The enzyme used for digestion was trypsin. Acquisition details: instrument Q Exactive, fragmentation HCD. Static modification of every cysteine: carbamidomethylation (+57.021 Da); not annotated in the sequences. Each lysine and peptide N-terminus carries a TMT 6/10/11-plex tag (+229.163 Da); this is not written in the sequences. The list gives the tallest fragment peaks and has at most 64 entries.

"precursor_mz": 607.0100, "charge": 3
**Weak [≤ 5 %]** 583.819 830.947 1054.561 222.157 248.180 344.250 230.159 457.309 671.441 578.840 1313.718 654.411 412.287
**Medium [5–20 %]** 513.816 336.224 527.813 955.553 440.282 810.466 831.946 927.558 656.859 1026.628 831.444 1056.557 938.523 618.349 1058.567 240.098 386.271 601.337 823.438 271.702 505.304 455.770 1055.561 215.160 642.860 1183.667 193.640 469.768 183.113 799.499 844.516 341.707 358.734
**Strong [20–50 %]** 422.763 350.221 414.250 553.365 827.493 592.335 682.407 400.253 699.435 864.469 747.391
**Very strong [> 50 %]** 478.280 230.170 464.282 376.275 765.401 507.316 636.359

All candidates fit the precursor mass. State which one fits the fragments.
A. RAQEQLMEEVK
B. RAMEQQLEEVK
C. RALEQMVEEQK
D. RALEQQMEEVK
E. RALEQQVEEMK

E

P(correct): 99%
Peak assignments: b(1)++ at 193.640; whole tag at 230.170; b(4)-NH3++ at 341.707; b(4)++ at 350.221; y(1) at 376.275; b(1) at 386.271; b(5)++ at 414.250; b(2)-NH3 at 440.282; b(2) at 457.309; b(6)-NH3++ at 469.768; b(6)++ at 478.280; y(2) at 507.316; b(7)++ at 527.813; b(3)-NH3 at 553.365; b(8)-NH3++ at 583.819; b(8)++ at 592.335; prec-NH3+++ at 601.337; y(3)-H2O at 618.349; y(3) at 636.359; b(9)++ at 656.859; a(4) at 671.441; b(4)-NH3 at 682.407; b(4) at 699.435; y(4)-H2O at 747.391; y(4) at 765.401; a(5) at 799.499; b(5)-NH3 at 810.466; b(5) at 827.493; y(5) at 864.469; a(6) at 927.558; b(6)-NH3 at 938.523; b(6) at 955.553; b(8) at 1183.667